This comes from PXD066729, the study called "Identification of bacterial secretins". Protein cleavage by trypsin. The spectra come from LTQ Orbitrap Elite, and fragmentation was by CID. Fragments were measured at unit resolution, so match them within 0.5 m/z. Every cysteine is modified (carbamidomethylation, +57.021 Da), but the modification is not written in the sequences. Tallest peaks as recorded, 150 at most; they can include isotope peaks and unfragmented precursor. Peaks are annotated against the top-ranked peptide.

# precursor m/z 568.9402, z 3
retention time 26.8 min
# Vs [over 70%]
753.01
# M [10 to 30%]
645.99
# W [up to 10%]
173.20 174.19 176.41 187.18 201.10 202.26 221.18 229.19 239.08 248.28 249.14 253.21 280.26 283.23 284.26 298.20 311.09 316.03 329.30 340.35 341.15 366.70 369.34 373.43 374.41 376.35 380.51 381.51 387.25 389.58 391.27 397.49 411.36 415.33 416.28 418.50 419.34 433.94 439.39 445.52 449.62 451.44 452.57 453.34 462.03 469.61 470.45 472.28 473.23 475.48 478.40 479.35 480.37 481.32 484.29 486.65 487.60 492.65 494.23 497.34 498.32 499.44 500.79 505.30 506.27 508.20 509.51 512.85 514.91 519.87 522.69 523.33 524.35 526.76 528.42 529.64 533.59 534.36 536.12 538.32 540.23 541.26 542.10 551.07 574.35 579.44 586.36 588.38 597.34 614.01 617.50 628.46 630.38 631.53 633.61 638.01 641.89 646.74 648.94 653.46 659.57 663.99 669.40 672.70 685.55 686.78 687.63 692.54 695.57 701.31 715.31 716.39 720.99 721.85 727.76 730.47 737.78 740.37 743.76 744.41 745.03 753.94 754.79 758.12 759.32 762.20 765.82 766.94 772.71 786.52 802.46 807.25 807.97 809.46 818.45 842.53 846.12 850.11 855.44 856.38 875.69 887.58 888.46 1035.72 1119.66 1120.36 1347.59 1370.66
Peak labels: y10++ (617.50), y11++ +G (645.99), y12++ +V (695.57), y13++ +D (753.01), b2+ +TV (201.10), a2+ (173.20)
Putative peptide: TVDVGNPM[Oxidation]LSM[Dioxidation]HSIR
Match probability: 0.35